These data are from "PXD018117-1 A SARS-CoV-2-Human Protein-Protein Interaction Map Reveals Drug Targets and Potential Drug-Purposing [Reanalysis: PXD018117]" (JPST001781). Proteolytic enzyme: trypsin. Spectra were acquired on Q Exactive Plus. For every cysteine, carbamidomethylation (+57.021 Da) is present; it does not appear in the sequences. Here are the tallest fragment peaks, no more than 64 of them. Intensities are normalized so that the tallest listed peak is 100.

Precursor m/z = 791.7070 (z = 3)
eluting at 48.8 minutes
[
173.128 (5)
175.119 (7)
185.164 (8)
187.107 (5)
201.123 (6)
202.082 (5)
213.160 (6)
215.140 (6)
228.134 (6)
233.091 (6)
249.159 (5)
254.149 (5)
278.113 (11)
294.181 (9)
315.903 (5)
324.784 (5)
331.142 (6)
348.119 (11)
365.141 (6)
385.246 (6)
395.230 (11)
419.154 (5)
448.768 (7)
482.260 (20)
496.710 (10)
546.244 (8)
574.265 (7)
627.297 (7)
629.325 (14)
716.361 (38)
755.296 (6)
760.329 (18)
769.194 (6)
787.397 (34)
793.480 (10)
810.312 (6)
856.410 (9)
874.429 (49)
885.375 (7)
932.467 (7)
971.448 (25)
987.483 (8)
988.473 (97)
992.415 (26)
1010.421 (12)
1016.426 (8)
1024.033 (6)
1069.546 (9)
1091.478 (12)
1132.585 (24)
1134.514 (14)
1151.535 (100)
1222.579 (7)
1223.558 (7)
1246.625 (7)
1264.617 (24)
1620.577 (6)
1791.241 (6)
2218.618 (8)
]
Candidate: ISNCVADYSVLYNSASFSTFK, 99%
Mods: only the fixed ones
Calculated mass: 2372.0995 Da
Mass error: -0.1 ppm
Cleavages seen: 14 of 20
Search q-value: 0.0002
Observed mass: 2372.099 Da
Annotation:
[
173.128 (5) [a2]
175.119 (7) [?]
185.164 (8) [internal VL-CO]
187.107 (5) [internal SV]
201.123 (6) [b2]
202.082 (5) [internal SN]
213.160 (6) [internal VL]
215.140 (6) [?]
228.134 (6) [?]
233.091 (6) [?]
249.159 (5) [?]
254.149 (5) [?]
278.113 (11) [internal YN]
294.181 (9) [y2]
315.903 (5) [?]
324.784 (5) [?]
331.142 (6) [internal CVA]
348.119 (11) [?]
365.141 (6) [?]
385.246 (6) [?]
395.230 (11) [y3]
419.154 (5) [?]
448.768 (7) [?]
482.260 (20) [y4]
496.710 (10) [?]
546.244 (8) [?]
574.265 (7) [b5]
627.297 (7) [b6-H2O]
629.325 (14) [y5]
716.361 (38) [y6]
755.296 (6) [?]
760.329 (18) [b7]
769.194 (6) [?]
787.397 (34) [y7]
793.480 (10) [?]
810.312 (6) [?]
856.410 (9) [y8-H2O]
874.429 (49) [y8]
885.375 (7) [?]
932.467 (7) [?]
971.448 (25) [y9-NH3]
987.483 (8) [?]
988.473 (97) [y9]
992.415 (26) [b9-H2O]
1010.421 (12) [b9]
1016.426 (8) [?]
1024.033 (6) [?]
1069.546 (9) [?]
1091.478 (12) [b10-H2O]
1132.585 (24) [?]
1134.514 (14) [y10-NH3]
1151.535 (100) [y10]
1222.579 (7) [b11]
1223.558 (7) [?]
1246.625 (7) [?]
1264.617 (24) [y11]
1620.577 (6) [?]
1791.241 (6) [?]
2218.618 (8) [?]
]